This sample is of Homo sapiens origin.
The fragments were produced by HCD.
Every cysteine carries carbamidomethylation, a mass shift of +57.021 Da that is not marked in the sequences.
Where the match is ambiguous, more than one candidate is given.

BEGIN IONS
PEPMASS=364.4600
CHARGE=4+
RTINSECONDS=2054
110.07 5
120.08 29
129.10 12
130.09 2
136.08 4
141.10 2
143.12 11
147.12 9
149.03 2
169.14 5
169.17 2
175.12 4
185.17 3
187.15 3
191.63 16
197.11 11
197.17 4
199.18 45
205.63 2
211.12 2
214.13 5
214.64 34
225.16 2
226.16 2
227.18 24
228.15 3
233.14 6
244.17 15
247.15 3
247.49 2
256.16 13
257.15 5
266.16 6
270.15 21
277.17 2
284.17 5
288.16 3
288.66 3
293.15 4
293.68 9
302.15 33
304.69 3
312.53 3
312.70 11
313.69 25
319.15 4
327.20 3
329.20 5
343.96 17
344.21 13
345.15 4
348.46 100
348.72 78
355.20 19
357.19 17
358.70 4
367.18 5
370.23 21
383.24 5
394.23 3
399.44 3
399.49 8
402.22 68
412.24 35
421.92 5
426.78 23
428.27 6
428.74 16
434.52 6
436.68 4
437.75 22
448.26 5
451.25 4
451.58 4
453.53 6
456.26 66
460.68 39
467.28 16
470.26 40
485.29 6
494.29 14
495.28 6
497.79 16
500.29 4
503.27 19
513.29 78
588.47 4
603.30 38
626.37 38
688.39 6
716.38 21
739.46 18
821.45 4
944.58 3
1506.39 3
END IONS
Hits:
1. AREVM[Oxidation]ILITGAHK: high, 99%
PTMs: oxidation on M5 | Chemical formula: C63H111N19O18S | Precursor mass error: +2.3 ppm | Matched intensity: 50% | Bond coverage: 10 of 12 | Precursor neutral mass: 1453.811 Da | Order taken from the database: A1-R2, G10-A11
Fragment ions: 348.46 precursor-CH4SO⁴⁺; 348.72 precursor-CH4SO⁴⁺+i; 513.29 y5; 456.26 b4; 626.37 y6; 603.30 b5; 412.24 y4; 302.15 b5²⁺; 313.69 y6²⁺; 426.78 y8²⁺; 370.23 y7²⁺; 716.38 b6; 739.46 y7; 357.19 b3; 129.10 y1-H2O; 147.12 y1; 688.39 a6; 266.16 y2-H2O; 428.27 a4; 495.28 y5-H2O; 257.15 y5²⁺; 110.07 imm. H; 284.17 y2; 367.18 int TGAH; 329.20 a3; 500.29 y9²⁺; 293.15 b5-H2O²⁺; 358.70 b6²⁺; 228.15 b2; 394.23 y4-H2O; 304.69 y6-H2O²⁺; 130.09 y1-NH3; 211.12 b2-NH3